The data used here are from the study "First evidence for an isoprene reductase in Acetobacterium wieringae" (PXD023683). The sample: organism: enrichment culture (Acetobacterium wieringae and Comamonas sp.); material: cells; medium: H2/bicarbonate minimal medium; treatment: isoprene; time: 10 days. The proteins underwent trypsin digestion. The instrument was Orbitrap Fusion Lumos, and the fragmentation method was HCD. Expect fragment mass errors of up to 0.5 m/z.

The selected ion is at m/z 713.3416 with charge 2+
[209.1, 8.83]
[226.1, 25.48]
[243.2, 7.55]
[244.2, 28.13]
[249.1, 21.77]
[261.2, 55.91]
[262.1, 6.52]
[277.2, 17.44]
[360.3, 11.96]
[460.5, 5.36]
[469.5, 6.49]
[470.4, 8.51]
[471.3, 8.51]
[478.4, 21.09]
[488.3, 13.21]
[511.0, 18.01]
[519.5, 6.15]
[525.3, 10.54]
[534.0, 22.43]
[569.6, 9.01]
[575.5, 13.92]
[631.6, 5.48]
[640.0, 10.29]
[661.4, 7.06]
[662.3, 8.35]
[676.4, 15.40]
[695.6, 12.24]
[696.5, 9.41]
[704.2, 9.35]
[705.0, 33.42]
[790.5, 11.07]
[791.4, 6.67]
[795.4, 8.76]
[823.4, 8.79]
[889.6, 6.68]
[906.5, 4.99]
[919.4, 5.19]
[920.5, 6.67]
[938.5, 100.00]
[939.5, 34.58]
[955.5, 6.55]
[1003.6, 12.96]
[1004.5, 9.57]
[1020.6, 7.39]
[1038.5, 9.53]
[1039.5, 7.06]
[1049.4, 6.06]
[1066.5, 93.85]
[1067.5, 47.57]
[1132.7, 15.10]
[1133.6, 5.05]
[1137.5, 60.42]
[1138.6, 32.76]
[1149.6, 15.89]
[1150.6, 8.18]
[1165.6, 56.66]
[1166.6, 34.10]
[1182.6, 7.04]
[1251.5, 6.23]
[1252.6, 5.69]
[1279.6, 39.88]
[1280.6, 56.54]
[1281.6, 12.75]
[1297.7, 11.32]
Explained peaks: 261.2 (y2); 360.3 (y3); 488.3 (y4); 906.5 (y7); 1020.6 (y8); 511.0 (y8++); 1149.6 (y9); 575.5 (y9++); 640.0 (y10++); 277.2 (b2); 676.4 (b5); 823.4 (b6); 938.5 (b7); 1066.5 (b8); 534.0 (b8++); 1165.6 (b9); 1279.6 (b10); 243.2 (y2-H2O); 244.2 (y2-NH3); 889.6 (y7-NH3); 1003.6 (y8-NH3); 1132.7 (y9-NH3); 920.5 (b7-H2O); 1049.4 (b8-NH3); 249.1 (a2); 795.4 (a6); 1038.5 (a8); 1251.5 (a10); 704.2 (precursor-H2O++); 939.5 (b7 isotope); 1004.5 (y8-NH3 isotope); 1067.5 (b8 isotope); 1133.6 (y9-NH3 isotope); 1150.6 (y9 isotope); 1166.6 (b9 isotope)
Possible sequences:
1. FEENRFDQVNK	99%
Elemental formula: C62H92N18O21
Precursor error: +0.1 ppm
Backbone bonds with an ion: 10 of 10
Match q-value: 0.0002
Neutral mass: 1424.669 Da